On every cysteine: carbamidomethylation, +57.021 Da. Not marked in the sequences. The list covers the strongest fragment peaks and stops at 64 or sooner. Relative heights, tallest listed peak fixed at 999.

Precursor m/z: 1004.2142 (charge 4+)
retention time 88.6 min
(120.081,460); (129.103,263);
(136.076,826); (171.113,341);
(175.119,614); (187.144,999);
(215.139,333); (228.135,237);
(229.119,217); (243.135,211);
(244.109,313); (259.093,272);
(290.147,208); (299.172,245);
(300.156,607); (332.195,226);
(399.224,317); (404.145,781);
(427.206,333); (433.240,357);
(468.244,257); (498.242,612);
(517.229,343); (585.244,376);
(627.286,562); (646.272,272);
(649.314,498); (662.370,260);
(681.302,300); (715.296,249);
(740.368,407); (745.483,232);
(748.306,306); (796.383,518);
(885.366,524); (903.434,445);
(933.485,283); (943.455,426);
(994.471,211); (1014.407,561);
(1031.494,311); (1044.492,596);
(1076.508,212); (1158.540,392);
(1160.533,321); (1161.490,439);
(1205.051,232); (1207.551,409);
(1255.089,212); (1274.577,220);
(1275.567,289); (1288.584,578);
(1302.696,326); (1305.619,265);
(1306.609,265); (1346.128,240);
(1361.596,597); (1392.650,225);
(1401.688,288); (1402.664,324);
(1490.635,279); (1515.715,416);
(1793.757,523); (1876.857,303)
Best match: LGEVSVESENYVQAVEEFQ(deam)SCLNLQEQYLEAHDR
Reliability: tentative
Lower-ranked matches: LGEVSVESENYVQ(deam)AVEEFQSCLNLQEQYLEAHDR, doubtful; LGEVSVESENYVQAVEEFQSCLN(deam)LQEQYLEAHDR, doubtful
The fragments leave the site open.
Peak assignments (best match): 120.081 is immonium F, 136.076 is immonium Y, 171.113 is b2, 175.119 is y1, 215.139 is internal-LE-CO, 228.135 is internal-VQ, 229.119 is internal-EV, 243.135 is internal-LE, 259.093 is internal-EE, 290.147 is y2, 299.172 is internal-VQA, 300.156 is b3, 399.224 is b4, 427.206 is y3, 468.244 is b5-H2O, 498.242 is y4, 627.286 is y5, 740.368 is y6, 903.434 is y7, 1031.494 is y8, 1044.492 is b10, 1160.533 is y9, 1207.551 is b11, 1288.584 is y10, 1306.609 is b12, 1401.688 is y11, 1515.715 is y12

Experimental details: Species sampled: Homo sapiens. Digested with trypsin. Fragmented by HCD.